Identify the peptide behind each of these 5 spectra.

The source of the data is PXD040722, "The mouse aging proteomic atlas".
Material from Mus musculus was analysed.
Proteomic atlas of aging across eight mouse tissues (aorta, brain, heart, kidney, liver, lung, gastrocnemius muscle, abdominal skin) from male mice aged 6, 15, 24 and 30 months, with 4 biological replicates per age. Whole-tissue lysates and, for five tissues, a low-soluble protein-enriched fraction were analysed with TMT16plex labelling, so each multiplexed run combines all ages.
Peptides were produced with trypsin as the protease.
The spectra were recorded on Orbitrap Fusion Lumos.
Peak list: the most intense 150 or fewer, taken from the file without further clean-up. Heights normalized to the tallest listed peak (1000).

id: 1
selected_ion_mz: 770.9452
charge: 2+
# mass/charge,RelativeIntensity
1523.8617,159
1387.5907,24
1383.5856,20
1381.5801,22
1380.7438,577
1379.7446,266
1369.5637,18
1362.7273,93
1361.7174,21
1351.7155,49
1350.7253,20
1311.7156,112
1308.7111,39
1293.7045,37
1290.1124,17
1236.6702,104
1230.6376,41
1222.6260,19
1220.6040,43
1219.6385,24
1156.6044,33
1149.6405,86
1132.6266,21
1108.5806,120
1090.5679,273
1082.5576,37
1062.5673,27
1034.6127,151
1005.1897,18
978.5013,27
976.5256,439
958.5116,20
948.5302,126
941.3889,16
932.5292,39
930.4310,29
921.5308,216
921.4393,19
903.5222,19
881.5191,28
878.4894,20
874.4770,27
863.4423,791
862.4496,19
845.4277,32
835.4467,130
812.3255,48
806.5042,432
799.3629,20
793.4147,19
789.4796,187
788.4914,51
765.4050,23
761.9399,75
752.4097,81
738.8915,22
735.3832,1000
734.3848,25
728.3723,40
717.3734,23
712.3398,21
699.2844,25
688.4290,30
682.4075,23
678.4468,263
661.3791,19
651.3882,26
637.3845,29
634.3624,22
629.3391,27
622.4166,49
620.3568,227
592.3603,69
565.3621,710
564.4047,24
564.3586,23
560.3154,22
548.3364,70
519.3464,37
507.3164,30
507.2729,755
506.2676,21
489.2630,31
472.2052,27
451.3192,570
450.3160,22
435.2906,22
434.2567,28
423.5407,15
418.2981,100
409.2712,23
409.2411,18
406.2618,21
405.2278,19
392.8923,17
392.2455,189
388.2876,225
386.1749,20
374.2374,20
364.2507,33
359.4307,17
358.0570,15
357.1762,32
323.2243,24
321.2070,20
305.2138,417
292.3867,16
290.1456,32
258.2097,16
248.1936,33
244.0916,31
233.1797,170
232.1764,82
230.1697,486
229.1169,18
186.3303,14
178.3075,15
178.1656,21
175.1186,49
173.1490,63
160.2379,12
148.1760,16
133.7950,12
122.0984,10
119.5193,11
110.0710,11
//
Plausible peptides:
#1 [TMTpro]-SDIDQINK[TMTpro] (confident)
Theoretical neutral mass: 1539.8754 Da; Precursor error: +0.3 ppm
Annotation: DI internal = 229.1169 | DQ internal = 244.0916 | whole tag = 305.2138 | IDQ internal = 357.1762 | a1 = 364.2507 | b1 = 392.2455 | y1 = 451.3192 | DIDQ internal = 472.2052 | b2-H2O = 489.2630 | b2 = 507.2729 | y2-NH3 = 548.3364 | y2 = 565.3621 | a3 = 592.3603 | b3 = 620.3568 | y3 = 678.4468 | b4-H2O = 717.3734 | b4 = 735.3832 | p-H2O++ = 761.9399 | y4-H2O = 788.4914 | y4-NH3 = 789.4796 | y4 = 806.5042 | a5 = 835.4467 | b5-H2O = 845.4277 | b5 = 863.4423 | y5-H2O = 903.5222 | y5 = 921.5308 | a6 = 948.5302 | b6-H2O = 958.5116 | b6 = 976.5256 | y6 = 1034.6127 | a7 = 1062.5673 | b7 = 1090.5679 | y7 = 1149.6405

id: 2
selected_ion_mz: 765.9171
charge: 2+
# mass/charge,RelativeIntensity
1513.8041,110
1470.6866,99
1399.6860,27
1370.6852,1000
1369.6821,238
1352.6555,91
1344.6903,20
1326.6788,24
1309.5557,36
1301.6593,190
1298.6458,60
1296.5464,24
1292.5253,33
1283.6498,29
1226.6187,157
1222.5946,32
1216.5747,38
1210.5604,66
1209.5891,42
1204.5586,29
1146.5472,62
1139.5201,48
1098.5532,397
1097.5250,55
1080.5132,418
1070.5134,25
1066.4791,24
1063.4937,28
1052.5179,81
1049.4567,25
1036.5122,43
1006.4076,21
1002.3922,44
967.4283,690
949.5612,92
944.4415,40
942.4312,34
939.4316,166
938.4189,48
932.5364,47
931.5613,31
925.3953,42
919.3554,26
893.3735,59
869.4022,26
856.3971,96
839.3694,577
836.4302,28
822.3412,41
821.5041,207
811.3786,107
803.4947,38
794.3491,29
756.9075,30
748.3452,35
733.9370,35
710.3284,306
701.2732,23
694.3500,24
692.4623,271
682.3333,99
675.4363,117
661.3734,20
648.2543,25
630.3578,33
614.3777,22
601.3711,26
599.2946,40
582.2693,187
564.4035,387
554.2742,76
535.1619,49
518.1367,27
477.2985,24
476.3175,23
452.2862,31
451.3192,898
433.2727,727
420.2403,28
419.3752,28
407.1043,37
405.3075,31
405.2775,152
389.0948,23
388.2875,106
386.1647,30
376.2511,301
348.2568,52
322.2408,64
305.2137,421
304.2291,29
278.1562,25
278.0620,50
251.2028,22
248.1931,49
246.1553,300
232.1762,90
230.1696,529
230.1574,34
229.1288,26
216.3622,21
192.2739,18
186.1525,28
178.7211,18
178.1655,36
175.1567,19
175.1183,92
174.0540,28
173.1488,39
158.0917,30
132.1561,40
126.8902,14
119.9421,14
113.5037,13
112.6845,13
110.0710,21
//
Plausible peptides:
#1 [+304.2071]-QC[+45.9877]QEQLK[+304.2071] (fairly confident)
Annotation: C[+45.9877]Q internal = 278.0620 | whole tag = 305.2137 | QEQ internal = 386.1647 | C[+45.9877]QE-H2O internal = 389.0948 | a1 = 405.2775 | C[+45.9877]QE internal = 407.1043 | b1 = 433.2727 | y1 = 451.3192 | C[+45.9877]QEQ internal = 535.1619 | a2 = 554.2742 | y2 = 564.4035 | b2 = 582.2693 | y3-NH3 = 675.4363 | a3 = 682.3333 | y3 = 692.4623 | b3 = 710.3284 | p-H2O++ = 756.9075 | y4-H2O = 803.4947 | a4 = 811.3786 | y4 = 821.5041 | b4-NH3 = 822.3412 | b4 = 839.3694 | y5-NH3 = 932.5364 | a5 = 939.4316 | y5 = 949.5612 | b5 = 967.4283 | a6 = 1052.5179 | b6-NH3 = 1063.4937 | b6 = 1080.5132 | y6 = 1098.5532

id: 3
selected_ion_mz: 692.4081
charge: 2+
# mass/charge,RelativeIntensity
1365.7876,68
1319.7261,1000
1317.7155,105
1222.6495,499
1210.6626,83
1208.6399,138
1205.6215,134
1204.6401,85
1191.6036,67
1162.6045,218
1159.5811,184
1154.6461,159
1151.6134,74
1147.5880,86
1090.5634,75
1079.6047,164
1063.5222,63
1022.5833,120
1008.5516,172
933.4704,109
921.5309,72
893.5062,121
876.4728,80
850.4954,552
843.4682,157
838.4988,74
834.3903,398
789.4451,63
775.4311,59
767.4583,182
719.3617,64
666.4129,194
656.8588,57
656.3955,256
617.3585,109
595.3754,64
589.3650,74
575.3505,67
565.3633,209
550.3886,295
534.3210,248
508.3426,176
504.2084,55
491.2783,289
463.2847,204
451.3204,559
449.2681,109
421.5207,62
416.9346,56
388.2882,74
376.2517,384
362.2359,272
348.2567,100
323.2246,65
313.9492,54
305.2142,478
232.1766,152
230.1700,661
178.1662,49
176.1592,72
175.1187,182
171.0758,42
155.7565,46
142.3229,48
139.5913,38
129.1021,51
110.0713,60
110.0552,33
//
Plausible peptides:
#1 [TMTpro]-GPSATTGGK[TMTpro] (confident)
Theoretical neutral mass: 1382.8015 Da; Precursor error: +0.1 ppm
Annotation: whole tag = 305.2142 | b1 = 362.2359 | y1 = 451.3204 | y2 = 508.3426 | y3 = 565.3633 | a4 = 589.3650 | b4 = 617.3585 | y4 = 666.4129 | y5 = 767.4583 | y6 = 838.4988 | b7 = 876.4728 | y8 = 1022.5833

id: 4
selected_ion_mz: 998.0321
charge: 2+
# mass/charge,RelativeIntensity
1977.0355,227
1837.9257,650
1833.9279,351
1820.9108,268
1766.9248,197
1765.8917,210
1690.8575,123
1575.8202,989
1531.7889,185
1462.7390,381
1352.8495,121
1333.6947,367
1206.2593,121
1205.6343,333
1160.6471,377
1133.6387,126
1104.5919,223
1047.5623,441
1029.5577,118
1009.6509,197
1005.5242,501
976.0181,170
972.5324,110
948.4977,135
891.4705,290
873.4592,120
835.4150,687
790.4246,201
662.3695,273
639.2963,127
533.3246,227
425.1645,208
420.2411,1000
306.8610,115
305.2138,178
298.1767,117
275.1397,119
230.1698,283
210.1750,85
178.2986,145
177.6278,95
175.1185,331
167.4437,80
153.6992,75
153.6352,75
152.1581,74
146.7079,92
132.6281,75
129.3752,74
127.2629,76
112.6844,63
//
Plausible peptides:
#1 [+304.2071]-DIEQTVGLPVTLTC[+45.9877]R (fairly confident)
Annotation: y1 = 175.1185 | PVT internal = 298.1767 | whole tag = 305.2138 | b1 = 420.2411 | y3 = 425.1645 | b2 = 533.3246 | y5 = 639.2963 | b3 = 662.3695 | b4 = 790.4246 | y7 = 835.4150 | b5-H2O = 873.4592 | b5 = 891.4705 | y8 = 948.4977 | b6-H2O = 972.5324 | y9 = 1005.5242 | b7-H2O = 1029.5577 | b7 = 1047.5623 | y10 = 1104.5919 | b8 = 1160.6471 | y11 = 1205.6343 | y12 = 1333.6947 | y13 = 1462.7390 | y14 = 1575.8202

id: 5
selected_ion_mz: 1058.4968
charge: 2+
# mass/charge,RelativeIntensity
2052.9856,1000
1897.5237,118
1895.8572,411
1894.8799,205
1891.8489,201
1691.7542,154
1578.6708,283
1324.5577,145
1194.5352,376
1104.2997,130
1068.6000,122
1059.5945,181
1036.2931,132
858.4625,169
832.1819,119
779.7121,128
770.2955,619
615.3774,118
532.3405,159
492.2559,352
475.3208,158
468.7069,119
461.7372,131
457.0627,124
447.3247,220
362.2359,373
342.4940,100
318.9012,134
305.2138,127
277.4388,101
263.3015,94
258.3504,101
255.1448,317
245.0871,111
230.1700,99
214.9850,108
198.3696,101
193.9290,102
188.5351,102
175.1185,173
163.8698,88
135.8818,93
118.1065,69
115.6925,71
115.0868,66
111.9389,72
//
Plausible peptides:
#1 [+304.2071]-GIGM[+15.9949]NEPLVDC[+45.9877]EGYPR (fairly confident)
Annotation: y1 = 175.1185 | y2-NH3 = 255.1448 | whole tag = 305.2138 | b1 = 362.2359 | a2 = 447.3247 | b2 = 475.3208 | y4 = 492.2559 | b3 = 532.3405 | b4-CH4SO = 615.3774 | y6 = 770.2955 | b6-CH4SO = 858.4625 | b8-CH4SO = 1068.6000 | y10 = 1194.5352